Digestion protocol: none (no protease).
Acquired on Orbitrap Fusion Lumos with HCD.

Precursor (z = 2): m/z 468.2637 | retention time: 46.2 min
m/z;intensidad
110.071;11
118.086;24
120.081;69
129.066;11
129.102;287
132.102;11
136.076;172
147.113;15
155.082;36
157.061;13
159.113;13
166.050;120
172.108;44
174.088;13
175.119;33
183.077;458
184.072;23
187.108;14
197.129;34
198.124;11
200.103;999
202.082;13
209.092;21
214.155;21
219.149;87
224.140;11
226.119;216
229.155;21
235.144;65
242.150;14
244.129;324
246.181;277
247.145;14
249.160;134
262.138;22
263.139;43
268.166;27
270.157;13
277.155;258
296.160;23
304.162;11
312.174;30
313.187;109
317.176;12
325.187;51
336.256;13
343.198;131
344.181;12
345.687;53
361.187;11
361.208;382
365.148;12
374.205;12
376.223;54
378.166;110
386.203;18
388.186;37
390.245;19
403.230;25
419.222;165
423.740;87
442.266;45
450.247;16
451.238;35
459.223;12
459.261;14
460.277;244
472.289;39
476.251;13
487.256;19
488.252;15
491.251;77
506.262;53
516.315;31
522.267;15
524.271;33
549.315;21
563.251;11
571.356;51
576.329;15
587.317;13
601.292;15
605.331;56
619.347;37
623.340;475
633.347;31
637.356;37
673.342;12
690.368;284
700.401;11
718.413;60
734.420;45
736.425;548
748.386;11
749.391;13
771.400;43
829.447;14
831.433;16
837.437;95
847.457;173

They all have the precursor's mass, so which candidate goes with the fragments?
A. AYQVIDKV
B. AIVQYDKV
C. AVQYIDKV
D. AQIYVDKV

The answer is D.

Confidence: 99%
Ion assignments: 118.09 = y1, 136.08 = immonium Y, 172.11 = a2, 183.08 = b2-NH3, 200.10 = b2, 214.16 = QI-CO internal, 229.16 = y2-NH3, 235.14 = YV-CO internal, 242.15 = QI internal, 244.13 = DK internal, 246.18 = y2, 249.16 = IY-CO internal, 263.14 = YV internal, 277.16 = IY internal, 296.16 = b3-NH3, 312.17 = y5++, 313.19 = b3, 343.20 = y3-H2O, 344.18 = y3-NH3, 361.21 = y3, 376.22 = IYV internal, 378.17 = YVD internal, 423.74 = y7-H2O++, 442.27 = y4-H2O, 459.22 = b4-NH3, 459.26 = precursor-H2O++, 460.28 = y4, 476.25 = b4, 491.25 = IYVD internal, 506.26 = YVDK internal, 605.33 = y5-H2O, 623.34 = y5, 718.41 = y6-H2O, 736.43 = y6, 847.46 = y7-NH3